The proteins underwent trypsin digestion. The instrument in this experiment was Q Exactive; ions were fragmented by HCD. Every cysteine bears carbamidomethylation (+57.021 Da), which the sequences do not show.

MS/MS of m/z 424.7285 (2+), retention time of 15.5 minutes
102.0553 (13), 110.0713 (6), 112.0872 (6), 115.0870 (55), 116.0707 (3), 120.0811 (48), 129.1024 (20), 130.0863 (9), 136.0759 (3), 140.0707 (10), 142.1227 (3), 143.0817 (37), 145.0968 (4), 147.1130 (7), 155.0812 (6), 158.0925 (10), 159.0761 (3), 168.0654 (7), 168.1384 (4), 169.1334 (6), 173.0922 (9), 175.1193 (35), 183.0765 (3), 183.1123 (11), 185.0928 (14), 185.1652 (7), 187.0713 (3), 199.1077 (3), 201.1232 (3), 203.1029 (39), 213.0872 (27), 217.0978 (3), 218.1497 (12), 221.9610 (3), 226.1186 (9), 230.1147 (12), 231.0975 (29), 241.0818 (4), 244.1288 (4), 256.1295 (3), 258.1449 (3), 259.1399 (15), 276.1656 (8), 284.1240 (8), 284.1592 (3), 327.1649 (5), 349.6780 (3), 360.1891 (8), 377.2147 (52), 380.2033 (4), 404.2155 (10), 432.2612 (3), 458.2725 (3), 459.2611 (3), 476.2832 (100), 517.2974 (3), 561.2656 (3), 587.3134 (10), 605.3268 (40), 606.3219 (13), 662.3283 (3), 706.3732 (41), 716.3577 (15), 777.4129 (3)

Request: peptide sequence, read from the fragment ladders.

The neutral mass calculated from the precursor m/z 424.7285 and charge 2+ is 847.442 Da.

y series, read from the C-terminus, beginning at water plus a proton (19.018):
y1 175.1193: +156.1015 = R
y2 276.1656: +101.0463 = T
y3 377.2147: +101.0491 = T
y4 476.2832: +99.0685 = V
y5 605.3268: +129.0436 = E
y6 706.3732: +101.0464 = T
y7 777.4129: +71.0397 = A
Beyond the last y ion, up to the whole peptide (MH+): 71.04 = A

With a proton (1.007) as the starting point, the b ladder from the N-terminus reads:
b2 143.0817: +142.0744 = a mass that would fit A + A
b3 244.1288: +101.0471 = T

It matches AATEVTTR, which is 847.440 Da by calculation.

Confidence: confident
Peak identities: 102.0553 imm(E), 112.0872 imm(R-17), 115.0870 a2, 143.0817 b2, 145.0968 internal AT-28, 155.0812 internal AT-18, 158.0925 y1-17, 173.0922 internal AT, 175.1193 y1, 183.1123 internal VT-18, 185.0928 internal TT-18, 201.1232 internal VT, 203.1029 internal TT, 213.0872 internal TE-18, 226.1186 b3-18, 231.0975 internal TE, 244.1288 b3, 259.1399 y2-17, 276.1656 y2, 360.1891 y3-17, 377.2147 y3, 380.2033 y7-18^2, 458.2725 y4-18, 459.2611 y4-17, 476.2832 y4, 587.3134 y5-18, 605.3268 y5, 706.3732 y6, 777.4129 y7